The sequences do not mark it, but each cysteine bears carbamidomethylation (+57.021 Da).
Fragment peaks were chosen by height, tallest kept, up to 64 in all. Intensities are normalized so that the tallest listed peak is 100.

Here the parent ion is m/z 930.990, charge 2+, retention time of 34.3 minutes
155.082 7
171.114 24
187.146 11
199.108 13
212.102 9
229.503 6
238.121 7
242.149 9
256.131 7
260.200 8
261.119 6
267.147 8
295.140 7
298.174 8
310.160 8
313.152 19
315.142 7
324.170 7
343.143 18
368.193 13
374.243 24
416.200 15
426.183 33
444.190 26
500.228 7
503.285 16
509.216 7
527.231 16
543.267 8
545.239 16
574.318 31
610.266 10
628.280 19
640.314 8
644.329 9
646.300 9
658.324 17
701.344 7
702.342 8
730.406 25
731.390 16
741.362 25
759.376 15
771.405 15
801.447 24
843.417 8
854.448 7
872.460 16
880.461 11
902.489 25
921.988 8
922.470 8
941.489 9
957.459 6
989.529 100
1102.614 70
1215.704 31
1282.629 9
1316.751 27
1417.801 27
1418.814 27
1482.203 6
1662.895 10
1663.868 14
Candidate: TPGGMTTLISTAGVAENIK (confidence 99%)
Formula: C79H137N21O28S; Share of listed intensity explained: 76%; Bonds covered: 16 of 18; Neutral mass: 1859.965 Da
What each peak is: PG internal = 155.082 | a2 = 171.114 | b2 = 199.108 | PGG internal = 212.102 | b3-H2O = 238.121 | b3 = 256.131 | y2 = 260.200 | b4-H2O = 295.140 | b4 = 313.152 | PGGM internal = 343.143 | y3 = 374.243 | a5 = 416.200 | b5-H2O = 426.183 | b5 = 444.190 | y4 = 503.285 | b6-H2O = 527.231 | b6 = 545.239 | y5 = 574.318 | b7-H2O = 628.280 | y7 = 730.406 | b8-H2O = 741.362 | b8 = 759.376 | y8 = 801.447 | b9-H2O = 854.448 | b9 = 872.460 | y18^2 = 880.461 | y9 = 902.489 | prec-H2O^2 = 921.988 | prec-NH3^2 = 922.470 | b10-H2O = 941.489 | y10 = 989.529 | y11 = 1102.614 | y12 = 1215.704 | y13 = 1316.751 | y14 = 1417.801 | y14 iso1 = 1418.814 | y17 = 1662.895

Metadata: For digestion, trypsin was used. Fragmentation method: HCD.